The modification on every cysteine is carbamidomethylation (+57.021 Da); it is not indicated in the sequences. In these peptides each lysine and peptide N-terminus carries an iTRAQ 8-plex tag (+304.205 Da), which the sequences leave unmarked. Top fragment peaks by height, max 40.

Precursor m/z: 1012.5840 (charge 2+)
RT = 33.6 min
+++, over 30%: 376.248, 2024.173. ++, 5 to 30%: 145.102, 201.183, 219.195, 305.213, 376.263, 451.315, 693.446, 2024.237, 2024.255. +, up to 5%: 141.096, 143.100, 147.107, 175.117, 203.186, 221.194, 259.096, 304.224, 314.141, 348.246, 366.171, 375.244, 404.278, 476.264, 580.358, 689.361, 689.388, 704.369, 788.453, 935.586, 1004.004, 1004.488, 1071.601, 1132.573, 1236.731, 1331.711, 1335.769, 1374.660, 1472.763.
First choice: APTDVSTILELEK
ID confidence: confident
Other possibilities: nothing close
Modifications: only the fixed ones; Precursor mass error: -6.3 ppm; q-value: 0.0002; Order taken from the database: P2-D4, S6-I8, L9-E10
Ion assignments:
- y(1), 451.315
- y(2), 580.358
- y(3), 693.446
- y(5), 935.586
- y(8), 1236.731
- b(1), 376.248
- b(4), 689.388
- b(5), 788.453
- b(10), 1331.711
- b(8)-H2O, 1071.601
- precursor, 2024.173
- tag ion, 305.213

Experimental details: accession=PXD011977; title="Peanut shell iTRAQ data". The biological material was derived from Arachis hypogaea. The sample: run type: fraction series; material: shell; extract: high-pH reversed-phase peptide fraction; itraq channels: mixed treatment conditions. The proteins were cleaved with trypsin. Acquisition was done on TripleTOF 5600.